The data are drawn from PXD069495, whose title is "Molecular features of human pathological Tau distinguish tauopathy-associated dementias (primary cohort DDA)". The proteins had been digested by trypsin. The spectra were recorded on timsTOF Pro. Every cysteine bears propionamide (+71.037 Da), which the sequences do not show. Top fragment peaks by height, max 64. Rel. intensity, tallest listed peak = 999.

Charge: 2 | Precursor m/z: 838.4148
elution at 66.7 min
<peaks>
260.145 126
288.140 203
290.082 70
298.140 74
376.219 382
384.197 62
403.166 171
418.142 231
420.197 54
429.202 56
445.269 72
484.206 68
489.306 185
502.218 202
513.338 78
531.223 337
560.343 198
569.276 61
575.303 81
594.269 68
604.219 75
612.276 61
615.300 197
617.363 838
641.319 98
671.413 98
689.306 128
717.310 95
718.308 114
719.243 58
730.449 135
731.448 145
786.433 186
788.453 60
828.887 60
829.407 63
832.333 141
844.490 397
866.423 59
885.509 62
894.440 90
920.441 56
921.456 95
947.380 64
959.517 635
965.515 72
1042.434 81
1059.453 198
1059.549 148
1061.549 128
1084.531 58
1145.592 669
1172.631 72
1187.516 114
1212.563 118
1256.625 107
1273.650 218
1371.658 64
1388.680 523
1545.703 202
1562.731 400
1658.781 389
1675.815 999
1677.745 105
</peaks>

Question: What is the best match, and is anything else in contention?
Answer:
1. ICDQWDNLGALTQK, 0.99

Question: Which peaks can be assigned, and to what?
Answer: 376.22 y3; 489.31 y4; 560.34 y5; 617.36 y6; 730.45 y7; 844.49 y8; 959.52 y9; 1145.59 y10; 1273.65 y11; 1388.68 y12; 1562.73 y13; 288.14 b2; 403.17 b3; 531.22 b4; 717.31 b5; 832.33 b6; 1059.45 b8; 1187.52 b10; 1256.63 y11-NH3; 1371.66 y12-NH3; 1545.70 y13-NH3; 1042.43 b8-NH3; 260.15 a2; 689.31 a5; 829.41 p-H2O 2+; 1675.82 p; 290.08 internal-CD; 418.14 internal-CDQ; 604.22 internal-CDQW